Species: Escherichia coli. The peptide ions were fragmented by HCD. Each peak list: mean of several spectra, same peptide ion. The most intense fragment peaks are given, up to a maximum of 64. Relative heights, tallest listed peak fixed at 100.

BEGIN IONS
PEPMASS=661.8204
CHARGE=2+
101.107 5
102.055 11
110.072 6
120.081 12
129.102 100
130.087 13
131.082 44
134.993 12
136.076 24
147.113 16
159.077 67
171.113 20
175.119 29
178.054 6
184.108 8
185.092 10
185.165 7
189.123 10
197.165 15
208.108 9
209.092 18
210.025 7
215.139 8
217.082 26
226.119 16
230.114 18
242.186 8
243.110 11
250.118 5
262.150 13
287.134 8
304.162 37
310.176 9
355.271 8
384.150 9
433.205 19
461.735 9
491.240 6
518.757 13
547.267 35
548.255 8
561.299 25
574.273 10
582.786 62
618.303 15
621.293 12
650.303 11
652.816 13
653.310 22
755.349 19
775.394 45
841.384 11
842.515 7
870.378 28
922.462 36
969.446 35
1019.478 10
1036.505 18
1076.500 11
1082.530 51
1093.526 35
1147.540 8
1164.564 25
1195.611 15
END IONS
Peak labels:
175.119,y1
304.162,y2
433.205,y3
561.299,y4
775.394,y6
922.462,y7
461.735,y7(2+)
1036.505,y8
518.757,y8(2+)
1093.526,y9
547.267,y9(2+)
1164.564,y10
582.786,y10(2+)
618.303,y11(2+)
159.077,b2
230.114,b3
287.134,b4
1019.478,b10
1076.500,y9-17
1147.540,y10-17
574.273,y10-17(2+)
384.150,b5-17
131.082,a2
652.816,prec-18(2+)
653.310,prec-17(2+)
243.110,int(AGN)
101.107,imm. K
102.055,imm. E
120.081,imm. F
Candidate sequences:
- SAAGNFDVKEER, confident, 99%
Mods: none; Elemental formula: C55H87N17O21; Calculated mass: 1321.6262 Da; Intensity explained: 53%; Cleavages seen: 10 of 11; Order taken from the database: D7-V8